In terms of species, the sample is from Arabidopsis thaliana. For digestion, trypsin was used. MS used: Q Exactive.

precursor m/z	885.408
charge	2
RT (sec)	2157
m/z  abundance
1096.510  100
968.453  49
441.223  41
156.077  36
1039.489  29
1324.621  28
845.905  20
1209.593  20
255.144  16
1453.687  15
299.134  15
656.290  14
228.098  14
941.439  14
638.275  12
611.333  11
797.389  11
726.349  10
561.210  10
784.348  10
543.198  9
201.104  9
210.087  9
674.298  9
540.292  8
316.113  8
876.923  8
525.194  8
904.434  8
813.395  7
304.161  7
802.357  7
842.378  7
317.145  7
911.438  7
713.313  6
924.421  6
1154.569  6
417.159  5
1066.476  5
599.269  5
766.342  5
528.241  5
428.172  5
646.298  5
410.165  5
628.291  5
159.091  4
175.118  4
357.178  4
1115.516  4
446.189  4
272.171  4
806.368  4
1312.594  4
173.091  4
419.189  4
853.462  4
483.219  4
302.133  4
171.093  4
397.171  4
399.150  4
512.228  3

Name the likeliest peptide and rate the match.
GSTAEDLGAGNADAVWVH 99%

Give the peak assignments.
156.08 -> y1, 255.14 -> y2, 441.22 -> y3, 540.29 -> y4, 611.33 -> y5, 726.35 -> y6, 797.39 -> y7, 911.44 -> y8, 968.45 -> y9, 1039.49 -> y10, 1096.51 -> y11, 1209.59 -> y12, 1324.62 -> y13, 1453.69 -> y14, 813.40 -> y16++, 317.15 -> b4, 446.19 -> b5, 561.21 -> b6, 674.30 -> b7, 802.36 -> b9, 228.10 -> b3-H2O, 299.13 -> b4-H2O, 428.17 -> b5-H2O, 543.20 -> b6-H2O, 656.29 -> b7-H2O, 713.31 -> b8-H2O, 784.35 -> b9-H2O, 173.09 -> int TA, 302.13 -> int TAE, 316.11 -> int AED, 357.18 -> int DLGA, 417.16 -> int TAED, 159.09 -> imm(W)

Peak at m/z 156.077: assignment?
The ion y1 accounts for m/z 156.077: the last residue (H), charge 1+.